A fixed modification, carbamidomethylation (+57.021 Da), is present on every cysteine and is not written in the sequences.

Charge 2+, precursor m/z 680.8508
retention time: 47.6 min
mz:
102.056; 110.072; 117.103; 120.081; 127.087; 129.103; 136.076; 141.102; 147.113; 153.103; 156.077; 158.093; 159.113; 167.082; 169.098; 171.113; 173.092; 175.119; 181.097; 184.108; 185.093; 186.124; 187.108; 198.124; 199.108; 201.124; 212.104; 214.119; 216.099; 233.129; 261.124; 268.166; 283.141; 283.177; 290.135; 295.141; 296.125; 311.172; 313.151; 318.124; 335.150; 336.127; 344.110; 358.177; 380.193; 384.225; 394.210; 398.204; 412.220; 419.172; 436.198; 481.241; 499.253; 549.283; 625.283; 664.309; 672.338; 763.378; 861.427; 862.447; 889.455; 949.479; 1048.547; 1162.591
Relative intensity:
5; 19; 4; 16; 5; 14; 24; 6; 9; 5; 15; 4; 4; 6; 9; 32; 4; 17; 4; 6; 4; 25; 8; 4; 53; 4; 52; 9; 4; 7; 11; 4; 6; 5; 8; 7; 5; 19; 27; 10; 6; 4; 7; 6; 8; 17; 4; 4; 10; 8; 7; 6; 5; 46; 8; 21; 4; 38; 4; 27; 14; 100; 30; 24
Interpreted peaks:
158.093 → y1-NH3
159.113 → internal VS-CO
169.098 → internal VS-H2O
171.113 → a2
175.119 → y1
181.097 → b2-H2O
184.108 → internal PN-CO
186.124 → internal NV-CO
187.108 → internal VS
199.108 → b2
212.104 → internal PN
214.119 → internal NV
295.141 → b3-H2O
296.125 → b3-NH3
311.172 → internal PNV
313.151 → b3
318.124 → y2-NH3
335.150 → y2
384.225 → a4
394.210 → b4-H2O
398.204 → internal PNVS
412.220 → b4
419.172 → y3-NH3
436.198 → y3
481.241 → b5-H2O
499.253 → b5
549.283 → y4
664.309 → y5
672.338 → p-NH3^2+
763.378 → y6
862.447 → y7
949.479 → y8
1048.547 → y9
1162.591 → y10
Best hit: TPNVSVVDLTCR - 99%
Calculated mass: 1359.6816 Da
Error: +4.0 ppm
Intensity explained: 73%
Bonds covered: 10 of 11
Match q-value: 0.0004
Neutral mass: 1359.687 Da
Residues the ladder does not order: T1-P2

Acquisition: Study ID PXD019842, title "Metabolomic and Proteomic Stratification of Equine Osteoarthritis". Sample organism: Equus caballus. Experimental condition: material: synovial fluid; extract: ProteoMiner depleted. The enzyme used for digestion was trypsin. The measurements were made on Q Exactive.